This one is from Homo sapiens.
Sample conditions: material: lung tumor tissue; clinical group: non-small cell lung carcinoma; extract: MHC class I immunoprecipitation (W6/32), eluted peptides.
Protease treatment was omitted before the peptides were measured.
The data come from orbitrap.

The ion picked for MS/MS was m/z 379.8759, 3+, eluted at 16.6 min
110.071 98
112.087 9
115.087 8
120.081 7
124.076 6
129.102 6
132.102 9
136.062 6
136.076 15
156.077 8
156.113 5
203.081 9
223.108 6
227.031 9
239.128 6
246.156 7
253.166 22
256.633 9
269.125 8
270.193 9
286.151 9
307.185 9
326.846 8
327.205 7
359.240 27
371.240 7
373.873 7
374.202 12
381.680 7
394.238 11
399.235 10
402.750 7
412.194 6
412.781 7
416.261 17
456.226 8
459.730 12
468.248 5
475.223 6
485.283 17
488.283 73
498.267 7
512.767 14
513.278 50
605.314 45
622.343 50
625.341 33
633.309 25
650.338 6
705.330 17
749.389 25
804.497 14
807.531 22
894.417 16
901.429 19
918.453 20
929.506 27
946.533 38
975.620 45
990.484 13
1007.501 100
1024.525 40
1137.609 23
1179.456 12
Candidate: IRENHERAL, confident, 99%
Mods: none
Formula: C47H80N18O15
Theoretical neutral mass: 1136.6051 Da
Error: +0.7 ppm
Intensity explained: 58%
Backbone bonds with an ion: 8 of 8
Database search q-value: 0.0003
Protein's organism: Homo sapiens
Order not fixed by the main ion series: none
Identified fragments: 1007.501 = y8-NH3 | 110.071 = imm(H) | 488.283 = y4 | 513.278 = b4 | 622.343 = a5 | 1024.525 = y8 | 625.341 = y5 | 359.240 = y3 | 633.309 = b5-NH3 | 1137.609 = precursor | 253.166 = b2-NH3 | 918.453 = b7-NH3 | 485.283 = a4 | 512.767 = y8 2+ | 459.730 = b7-NH3 2+ | 374.202 = precursor-NH3 3+ | 399.235 = b3 | 286.151 = internal RE | 132.102 = y1 | 112.087 = imm(R-NH3) | 270.193 = b2 | 373.873 = precursor-H2O 3+ | 371.240 = a3 | 381.680 = b6-NH3 2+ | 650.338 = b5 | 468.248 = b7 2+